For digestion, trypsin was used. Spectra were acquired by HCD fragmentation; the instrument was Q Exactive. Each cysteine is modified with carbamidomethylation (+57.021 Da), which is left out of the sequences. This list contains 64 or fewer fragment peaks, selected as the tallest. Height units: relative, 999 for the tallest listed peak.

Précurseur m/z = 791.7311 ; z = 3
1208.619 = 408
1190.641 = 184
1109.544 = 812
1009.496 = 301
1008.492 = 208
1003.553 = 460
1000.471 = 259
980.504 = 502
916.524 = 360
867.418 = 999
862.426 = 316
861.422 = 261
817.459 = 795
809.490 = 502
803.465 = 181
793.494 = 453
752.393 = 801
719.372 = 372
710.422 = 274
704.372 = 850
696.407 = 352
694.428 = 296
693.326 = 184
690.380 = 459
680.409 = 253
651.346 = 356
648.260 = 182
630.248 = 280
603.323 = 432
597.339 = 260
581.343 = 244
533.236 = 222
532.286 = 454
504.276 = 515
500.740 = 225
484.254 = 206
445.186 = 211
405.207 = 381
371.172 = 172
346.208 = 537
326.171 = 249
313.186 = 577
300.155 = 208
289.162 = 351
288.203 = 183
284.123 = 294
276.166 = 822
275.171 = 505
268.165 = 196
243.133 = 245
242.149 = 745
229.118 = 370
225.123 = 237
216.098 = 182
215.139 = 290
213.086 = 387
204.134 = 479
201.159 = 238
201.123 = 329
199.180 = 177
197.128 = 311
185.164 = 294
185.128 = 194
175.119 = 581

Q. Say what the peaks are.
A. y1+ at 175.12; y2+ at 276.17; y3+ at 405.21; y4+ at 504.28; y5+ at 651.35; y6+ at 752.39; y7+ at 867.42; y8+ at 980.50; y9+ at 1109.54; y10+ at 1208.62; b2+ at 242.15; b3+ at 313.19; b2-NH3+ at 225.12; b9-H2O+ at 1000.47

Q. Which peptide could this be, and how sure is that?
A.
1. IQALFDENSFVEIDTFVETR, probability 0.90

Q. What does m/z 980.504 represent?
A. Assignment for m/z 980.504: y8+, i.e. the last 8 residues (IDTFVETR), charge 1+.